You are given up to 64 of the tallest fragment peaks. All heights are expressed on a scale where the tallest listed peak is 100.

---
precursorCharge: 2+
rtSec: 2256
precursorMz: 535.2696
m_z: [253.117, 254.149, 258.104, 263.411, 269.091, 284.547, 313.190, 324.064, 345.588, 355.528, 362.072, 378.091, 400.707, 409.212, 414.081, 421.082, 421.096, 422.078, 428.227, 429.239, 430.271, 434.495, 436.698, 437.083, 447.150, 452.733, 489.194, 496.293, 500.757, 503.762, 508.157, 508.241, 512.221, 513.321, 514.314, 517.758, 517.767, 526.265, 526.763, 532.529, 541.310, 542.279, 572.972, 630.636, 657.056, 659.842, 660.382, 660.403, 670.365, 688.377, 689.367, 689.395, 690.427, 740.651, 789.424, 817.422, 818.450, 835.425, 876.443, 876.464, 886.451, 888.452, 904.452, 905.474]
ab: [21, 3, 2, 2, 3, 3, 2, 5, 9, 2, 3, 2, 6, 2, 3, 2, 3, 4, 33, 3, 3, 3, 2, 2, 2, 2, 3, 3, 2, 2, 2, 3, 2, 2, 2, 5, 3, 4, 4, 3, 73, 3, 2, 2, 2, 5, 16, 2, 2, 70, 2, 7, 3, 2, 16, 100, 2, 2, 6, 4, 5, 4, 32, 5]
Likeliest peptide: RGVDLFESF 99%
Modifications: none | Formula: C49H72N12O15 | Precursor mass error: +0.6 ppm | Share of listed intensity explained: 73% | Protein match: Queuine tRNA-ribosyltransferase accessory subunit 2 (Qtrt2, B8ZXI1) | Location: 266-274 | Taxon: Mus musculus | Neutral mass: 1068.525 Da
What each peak is:
* 253.117 = y2
* 400.707 = b7-NH3++
* 409.212 = b7++
* 428.227 = b4
* 452.733 = b8++
* 526.265 = prec-H2O++
* 526.763 = prec-NH3++
* 541.310 = b5
* 660.382 = a6
* 670.365 = b6-H2O
* 688.377 = b6
* 789.424 = a7
* 817.422 = b7
* 876.464 = a8
* 886.451 = b8-H2O
* 904.452 = b8

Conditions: Sample origin: Mus musculus. Protease: none. Mass spectrometer used: timsTOF HT.